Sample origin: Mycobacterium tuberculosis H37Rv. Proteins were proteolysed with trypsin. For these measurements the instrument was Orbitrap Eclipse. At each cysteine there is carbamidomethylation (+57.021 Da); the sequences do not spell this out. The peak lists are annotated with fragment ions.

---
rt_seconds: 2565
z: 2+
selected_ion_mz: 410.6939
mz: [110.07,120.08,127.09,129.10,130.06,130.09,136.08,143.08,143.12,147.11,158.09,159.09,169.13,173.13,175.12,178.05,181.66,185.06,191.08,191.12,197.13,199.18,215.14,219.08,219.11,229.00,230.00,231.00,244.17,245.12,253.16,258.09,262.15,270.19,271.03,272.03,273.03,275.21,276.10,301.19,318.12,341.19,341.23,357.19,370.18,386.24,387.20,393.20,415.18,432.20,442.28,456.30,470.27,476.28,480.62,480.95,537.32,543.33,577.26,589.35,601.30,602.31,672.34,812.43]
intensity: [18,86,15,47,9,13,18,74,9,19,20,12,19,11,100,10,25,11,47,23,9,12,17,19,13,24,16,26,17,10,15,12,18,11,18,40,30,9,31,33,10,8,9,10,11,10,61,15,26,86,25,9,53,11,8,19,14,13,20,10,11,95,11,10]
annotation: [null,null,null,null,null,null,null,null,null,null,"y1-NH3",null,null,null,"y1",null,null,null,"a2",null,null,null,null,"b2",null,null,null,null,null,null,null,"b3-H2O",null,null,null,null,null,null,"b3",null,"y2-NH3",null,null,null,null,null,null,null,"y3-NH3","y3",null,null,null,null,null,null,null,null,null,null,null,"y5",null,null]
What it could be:
1. SMGIPCR: 70%
Precursor neutral mass: 819.373 Da